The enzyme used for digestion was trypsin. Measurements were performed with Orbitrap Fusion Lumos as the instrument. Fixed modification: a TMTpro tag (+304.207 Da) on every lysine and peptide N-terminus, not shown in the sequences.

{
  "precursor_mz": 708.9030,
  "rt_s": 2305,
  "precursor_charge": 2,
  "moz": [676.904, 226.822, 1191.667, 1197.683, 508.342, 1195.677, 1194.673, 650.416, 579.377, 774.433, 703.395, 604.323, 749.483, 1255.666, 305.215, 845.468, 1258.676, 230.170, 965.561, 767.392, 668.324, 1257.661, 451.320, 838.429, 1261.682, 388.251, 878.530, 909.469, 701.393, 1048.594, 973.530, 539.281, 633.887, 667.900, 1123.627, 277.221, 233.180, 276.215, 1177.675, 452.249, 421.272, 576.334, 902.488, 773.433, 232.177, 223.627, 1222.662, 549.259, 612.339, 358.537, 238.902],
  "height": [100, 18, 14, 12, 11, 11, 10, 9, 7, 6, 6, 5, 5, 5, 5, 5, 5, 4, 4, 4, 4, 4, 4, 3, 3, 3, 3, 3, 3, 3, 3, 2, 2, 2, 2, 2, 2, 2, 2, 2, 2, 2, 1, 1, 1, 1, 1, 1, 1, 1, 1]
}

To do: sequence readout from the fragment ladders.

Precursor record: m/z 708.9030 | charge 2+ | neutral mass 1415.791 Da.

Beginning at water plus a proton (19.018), read the y ions from the C-terminus:
y1 451.320: +432.302 = K(+304.21)
y2 508.342: +57.022 = G
y3 579.377: +71.035 = A
y4 650.416: +71.039 = A
y5 749.483: +99.067 = V
y6 878.530: +129.047 = E
y7 965.561: +87.031 = S
From the last y ion to the intact peptide (MH+): 451.24 = M(+15.99) with the terminal +304.21

From the N-terminus, the b series, with one proton (1.007) as its origin:
b1 452.249: +451.242 = M(+15.99) with the terminal +304.21
b2 539.281: +87.032 = S
b3 668.324: +129.043 = E
b4 767.392: +99.068 = V
b5 838.429: +71.037 = A
b6 909.469: +71.040 = A
MH+ - H2O - last b ion: 489.32 = a gap that fits G + K(+304.21) (order open)

Peptide: M(ox)SEVAAGK | calculated mass: 1415.794 Da.

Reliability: very strong, 99%
Peak annotations:
whole tag 305.22
y1 451.32
b1 452.25
y2 508.34
b2 539.28
y3 579.38
b3-CH4SO 604.32
y4 650.42
b3 668.32
parent-CH4SO²⁺ 676.90
b4-CH4SO 703.40
y5 749.48
b4 767.39
b5-CH4SO 774.43
b5 838.43
b6-CH4SO 845.47
y6 878.53
b7-CH4SO 902.49
b6 909.47
y7 965.56